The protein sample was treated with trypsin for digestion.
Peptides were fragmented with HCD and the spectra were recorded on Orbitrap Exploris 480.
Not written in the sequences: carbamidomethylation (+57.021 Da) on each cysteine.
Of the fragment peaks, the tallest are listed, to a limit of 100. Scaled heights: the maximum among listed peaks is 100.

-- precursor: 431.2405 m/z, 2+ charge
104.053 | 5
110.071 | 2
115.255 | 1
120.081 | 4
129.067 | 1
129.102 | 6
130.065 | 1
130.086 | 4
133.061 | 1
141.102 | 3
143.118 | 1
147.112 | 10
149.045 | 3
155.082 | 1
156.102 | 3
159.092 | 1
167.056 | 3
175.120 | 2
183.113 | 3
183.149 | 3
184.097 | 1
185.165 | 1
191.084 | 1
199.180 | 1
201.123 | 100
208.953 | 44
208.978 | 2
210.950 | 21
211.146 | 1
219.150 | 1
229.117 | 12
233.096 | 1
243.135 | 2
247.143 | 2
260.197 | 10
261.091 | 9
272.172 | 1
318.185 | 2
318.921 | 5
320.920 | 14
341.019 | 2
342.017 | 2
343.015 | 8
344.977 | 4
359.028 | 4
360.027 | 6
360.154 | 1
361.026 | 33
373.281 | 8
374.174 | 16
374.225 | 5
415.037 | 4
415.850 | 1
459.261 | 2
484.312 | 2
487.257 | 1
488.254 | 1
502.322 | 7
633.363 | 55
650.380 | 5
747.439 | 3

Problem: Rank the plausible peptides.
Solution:
#1 DIMELLK (confident, 99%)

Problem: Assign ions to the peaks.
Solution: imm M at 104.053, y_1-H2O at 129.102, y_1-NH3 at 130.086, y_1 at 147.112, a_2 at 201.123, b_2 at 229.117, ME-CO internal at 233.096, EL internal at 243.135, y_2 at 260.197, ME internal at 261.091, b_3 at 360.154, y_3 at 373.281, IME internal at 374.174, y_4-H2O at 484.312, IMEL internal at 487.257, y_4 at 502.322, y_5 at 633.363

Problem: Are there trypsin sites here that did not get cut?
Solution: Missed cleavages: none.

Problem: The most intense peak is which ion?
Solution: The ion a_2 accounts for m/z 201.123: the first 2 residues (DI), charge 1+, minus CO.

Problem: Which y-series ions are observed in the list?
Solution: y1, y2, y3, y4 and y5.